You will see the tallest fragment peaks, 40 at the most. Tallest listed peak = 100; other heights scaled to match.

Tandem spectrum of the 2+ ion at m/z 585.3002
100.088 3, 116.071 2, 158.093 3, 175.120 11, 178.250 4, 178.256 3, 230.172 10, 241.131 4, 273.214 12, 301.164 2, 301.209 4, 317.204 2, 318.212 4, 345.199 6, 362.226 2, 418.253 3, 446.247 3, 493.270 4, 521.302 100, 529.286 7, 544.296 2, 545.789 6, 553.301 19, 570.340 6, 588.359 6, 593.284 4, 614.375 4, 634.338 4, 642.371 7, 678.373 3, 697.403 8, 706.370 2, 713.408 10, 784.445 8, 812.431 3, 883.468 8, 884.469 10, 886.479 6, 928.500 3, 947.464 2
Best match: [TMT6plex]-DTM[Oxidation]IAAM[Oxidation]R (prob. 0.90)
Modified residues: a TMT 6/10/11-plex tag on the N-terminus, oxidation on M3 and oxidation on M7; Formula: C44[13C]4H85N12[15N]O16S2; Theoretical neutral mass: 1168.5783 Da; Mass error: +6.4 ppm; Matched intensity: 32%; Backbone bonds with an ion: 5 of 7; Source protein: 2-dehydropantoate 2-reductase (Dhaf_3165, B8G1D5); Protein's organism: Desulfitobacterium hafniense; Order taken from the database: A5-M7
Fragment assignments: [(158.093, "y1-NH3"), (175.120, "y1"), (230.172, "whole tag"), (317.204, "a1"), (345.199, "b1"), (418.253, "a2"), (446.247, "b2"), (529.286, "b3-CH4SO"), (553.301, "prec-CH4SO^2"), (593.284, "b3"), (642.371, "b4-CH4SO"), (678.373, "a4"), (706.370, "b4"), (713.408, "b5-CH4SO"), (784.445, "b6-CH4SO")]

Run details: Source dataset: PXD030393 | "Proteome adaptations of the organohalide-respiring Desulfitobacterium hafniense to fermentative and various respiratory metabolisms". The analysed material came from Desulfitobacterium hafniense DCB-2. Sample conditions: strain: DCB-2; material: cells; extract: OFF-Gel peptide fraction; fraction: 07. The digestion used trypsin. Acquisition: HCD on Orbitrap Fusion Lumos.